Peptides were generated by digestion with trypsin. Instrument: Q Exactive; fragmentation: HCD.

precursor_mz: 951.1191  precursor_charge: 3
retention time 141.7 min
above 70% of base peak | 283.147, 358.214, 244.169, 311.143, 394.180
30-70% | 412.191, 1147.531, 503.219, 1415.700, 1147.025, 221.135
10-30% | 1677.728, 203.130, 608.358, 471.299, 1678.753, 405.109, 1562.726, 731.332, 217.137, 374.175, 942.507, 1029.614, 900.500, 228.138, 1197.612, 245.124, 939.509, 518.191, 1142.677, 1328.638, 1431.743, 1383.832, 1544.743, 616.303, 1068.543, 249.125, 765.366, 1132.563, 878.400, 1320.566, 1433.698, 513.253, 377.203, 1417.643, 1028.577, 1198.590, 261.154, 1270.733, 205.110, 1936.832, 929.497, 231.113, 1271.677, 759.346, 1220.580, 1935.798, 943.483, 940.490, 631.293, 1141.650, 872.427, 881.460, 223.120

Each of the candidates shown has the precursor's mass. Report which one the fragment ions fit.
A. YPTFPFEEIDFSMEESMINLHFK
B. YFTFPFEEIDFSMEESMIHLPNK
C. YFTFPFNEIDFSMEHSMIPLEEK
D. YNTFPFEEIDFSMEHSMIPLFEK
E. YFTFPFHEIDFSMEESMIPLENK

The answer is B. The b and y ion matches total 0 for A, 14 for B, 4 for C, 0 for D and 5 for E.

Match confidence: firm
Assigned peaks:
ion	m/z
internal-FT-H2O	231.113
internal-FT	249.125
y2	261.154
a2	283.147
b2	311.143
y3	358.214
internal-PFE	374.175
b3-H2O	394.180
b3	412.191
y4	471.299
internal-PFEE	503.219
y5	608.358
internal-PFEEI	616.303
internal-PFEEID	731.332
y8	939.509
y9	1068.543
y19++	1147.025
y19++ M+1	1147.531
y10	1197.612
y20++	1220.580
y11	1328.638
y12	1415.700
y13-H2O	1544.743
y13	1562.726
y14	1677.728